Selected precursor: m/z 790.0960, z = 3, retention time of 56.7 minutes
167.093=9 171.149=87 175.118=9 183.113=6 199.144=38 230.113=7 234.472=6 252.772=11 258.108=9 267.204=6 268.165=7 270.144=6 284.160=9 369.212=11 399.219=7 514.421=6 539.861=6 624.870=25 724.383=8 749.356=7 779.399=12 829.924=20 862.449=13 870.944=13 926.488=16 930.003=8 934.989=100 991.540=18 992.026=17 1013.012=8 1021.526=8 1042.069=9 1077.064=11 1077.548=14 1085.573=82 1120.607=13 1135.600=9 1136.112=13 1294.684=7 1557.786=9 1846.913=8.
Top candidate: VVSTLPITHQDWLRGK[+114.0317]EFK
Estimated confidence: long shot, 20%
Next best: VVSTLPITHQDWLRGKEFK[+114.0317], long shot, 10%
Same sequence; the site is what is uncertain.
Peak identities (top candidate): 171.149 a2 | 199.144 b2 | 268.165 b3-H2O | 369.212 b4-H2O | 779.399 y11 2+ | 829.924 y12 2+ | 926.488 y14-NH3 2+ | 934.989 y14 2+ | 1042.069 y16 2+ | 1077.064 y17-NH3 2+ | 1085.573 y17 2+ | 1557.786 y11

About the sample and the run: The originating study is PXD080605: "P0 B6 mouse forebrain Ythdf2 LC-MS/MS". The sample is from Mus musculus. Forebrain lysate co-immunoprecipitated with Ythdf2 antibody or IgG on Protein A/G Dynabeads; SDS-PAGE, in-gel reduction, alkylation and trypsin/Lys-C digestion; C18 cleanup; nanoLC (PepMap C18, 50 cm) on a Q Exactive Plus. Sample conditions: strain: C57BL/6; material: forebrain; time: postnatal day 0; genotype: Mettl14 conditional knockout (Nestin-Cre); treatment: Ythdf2 antibody pull-down; extract: co-immunoprecipitation, in-gel digest. Proteins were digested with trypsin. Instrument = Q Exactive Plus; fragmentation = HCD.